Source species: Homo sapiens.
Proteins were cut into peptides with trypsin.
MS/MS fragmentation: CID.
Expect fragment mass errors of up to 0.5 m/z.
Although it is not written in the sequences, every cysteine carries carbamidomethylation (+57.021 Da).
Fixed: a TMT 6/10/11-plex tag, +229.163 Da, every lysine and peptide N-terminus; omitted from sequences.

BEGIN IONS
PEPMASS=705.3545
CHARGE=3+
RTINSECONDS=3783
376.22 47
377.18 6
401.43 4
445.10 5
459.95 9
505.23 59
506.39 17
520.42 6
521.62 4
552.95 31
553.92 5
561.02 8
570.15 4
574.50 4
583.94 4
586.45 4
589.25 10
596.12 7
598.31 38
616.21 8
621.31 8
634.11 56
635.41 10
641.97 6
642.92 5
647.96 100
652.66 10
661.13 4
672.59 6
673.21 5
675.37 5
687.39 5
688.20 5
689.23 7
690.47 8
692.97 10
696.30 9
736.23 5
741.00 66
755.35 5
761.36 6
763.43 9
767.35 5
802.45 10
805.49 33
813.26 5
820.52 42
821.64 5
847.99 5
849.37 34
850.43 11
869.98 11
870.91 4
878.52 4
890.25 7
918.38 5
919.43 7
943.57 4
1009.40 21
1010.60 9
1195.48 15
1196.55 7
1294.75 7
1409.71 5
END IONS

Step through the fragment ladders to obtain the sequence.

The precursor's neutral mass is 2113.042 Da, given m/z 705.3545 and charge 3+.

Reading from the C-terminal end, the y series starts at water plus a proton (19.018):
y1 376.22: +357.20 = K(+229.16)
y2 505.23: +129.01 = E
y3 634.11: +128.88 = E
y? 820.52: +186.41 = a gap consistent with W, or A + D, or E + G, or S + V
y? 919.43: +98.91 = V
Between the last y ion and the whole peptide (MH+): 1194.62 = an unassigned stretch

b series, reading in from the N-terminus, initial value a proton (1.007):
b? 621.31: +620.30 = an unassigned stretch
b? 736.23: +114.92 = D
b? 849.37: +113.14 = L/I
b? 1009.40: +160.03 = C(+57.02)
b? 1195.48: +186.08 = W
b? 1409.71: +214.23 = a gap consistent with D + V, or L/I + T

From b 1409.71, y 820.52 and the neutral mass: 115.17 = D
From b 1409.71, y 634.11 and the neutral mass: 71.24 = A

These singly charged ions give only part of the sequence: {620.30}DLCWVDAEEK. Leu and Ile weigh the same, so both are written L.

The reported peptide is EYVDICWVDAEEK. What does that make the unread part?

620.30: (tmt)-EYV, 620.337 by calculation
The peptide's calculated mass is 2113.044 Da.

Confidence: 0.99
Peaks accounted for: 647.96 is b8 2+; 741.00 is b10 2+; 505.23 is y2; 634.11 is y3; 376.22 is y1; 820.52 is y5; 598.31 is b7 2+; 849.37 is b5; 805.49 is b11 2+; 552.95 is y7 2+; 1009.40 is b6; 506.39 is y2 isotope; 1195.48 is b7; 869.98 is b12 2+; 850.43 is b5 isotope; 589.25 is b7-H2O 2+; 696.30 is b9-H2O 2+; 459.95 is y6 2+; 616.21 is y3-H2O; 621.31 is b3; 1196.55 is b7 isotope; 919.43 is y6; 377.18 is y1 isotope; 687.39 is y4-H2O; 821.64 is y5 isotope; 1409.71 is b9; 736.23 is b4; 878.52 is y12 2+